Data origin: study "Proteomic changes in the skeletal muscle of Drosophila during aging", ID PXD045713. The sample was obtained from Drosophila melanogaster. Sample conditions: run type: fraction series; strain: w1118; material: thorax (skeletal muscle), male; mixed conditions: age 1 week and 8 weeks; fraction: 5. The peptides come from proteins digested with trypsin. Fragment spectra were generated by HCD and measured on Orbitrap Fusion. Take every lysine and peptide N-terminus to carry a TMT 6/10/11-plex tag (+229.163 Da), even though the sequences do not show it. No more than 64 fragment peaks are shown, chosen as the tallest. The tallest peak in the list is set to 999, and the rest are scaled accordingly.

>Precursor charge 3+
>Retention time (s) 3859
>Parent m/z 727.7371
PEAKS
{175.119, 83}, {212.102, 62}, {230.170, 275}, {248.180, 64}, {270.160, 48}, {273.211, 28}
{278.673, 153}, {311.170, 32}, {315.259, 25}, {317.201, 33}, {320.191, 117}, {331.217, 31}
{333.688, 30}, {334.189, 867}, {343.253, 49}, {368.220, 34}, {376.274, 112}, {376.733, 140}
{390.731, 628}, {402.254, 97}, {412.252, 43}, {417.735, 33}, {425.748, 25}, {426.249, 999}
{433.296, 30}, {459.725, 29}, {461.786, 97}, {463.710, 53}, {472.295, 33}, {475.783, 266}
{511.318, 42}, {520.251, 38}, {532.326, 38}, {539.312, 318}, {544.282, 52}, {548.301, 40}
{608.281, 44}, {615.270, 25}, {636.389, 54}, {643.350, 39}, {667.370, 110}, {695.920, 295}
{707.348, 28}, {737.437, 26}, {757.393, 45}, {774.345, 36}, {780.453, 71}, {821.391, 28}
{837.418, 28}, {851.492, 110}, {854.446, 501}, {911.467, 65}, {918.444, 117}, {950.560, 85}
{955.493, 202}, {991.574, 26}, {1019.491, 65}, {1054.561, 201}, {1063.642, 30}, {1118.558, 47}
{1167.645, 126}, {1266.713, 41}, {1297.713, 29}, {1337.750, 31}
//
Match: TAHQLAVLVTPNVSQAM(ox)R
Match confidence: 99%
Modified residues: oxidation on M17; Monoisotopic mass: 2180.1939 Da; Cleavages seen: 14 of 17; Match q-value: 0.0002; Observed mass: 2180.189 Da; Stretches of unproven order: S14-M17
Interpreted peaks: 426.249 = b6++ | 334.189 = b4++ | 390.731 = b5++ | 854.446 = y8-CH4SO+ | 539.312 = b3+ | 230.170 = cleaved tag | 475.783 = b7++ | 955.493 = y9-CH4SO+ | 1054.561 = y10-CH4SO+ | 1167.645 = y11-CH4SO+ | 918.444 = y8+ | 851.492 = b6+ | 667.370 = b4+ | 402.254 = b2+ | 950.560 = b7+ | 175.119 = y1+ | 780.453 = b5+ | 1019.491 = y9+ | 212.102 = internal-PN | 544.282 = y5-CH4SO+ | 270.160 = b3++ | 1118.558 = y10+ | 757.393 = y7-CH4SO+ | 608.281 = y5+ | 412.252 = internal-QLAV | 511.318 = a3+ | 1266.713 = y12-CH4SO+ | 548.301 = y15+++ | 643.350 = y6-CH4SO+ | 532.326 = b8++ | 417.735 = b6-NH3++ | 311.170 = internal-PNV | 1337.750 = y13-CH4SO+ | 331.217 = b1+ | 1063.642 = b8+ | 459.725 = y8++ | 707.348 = y6+ | 821.391 = y7+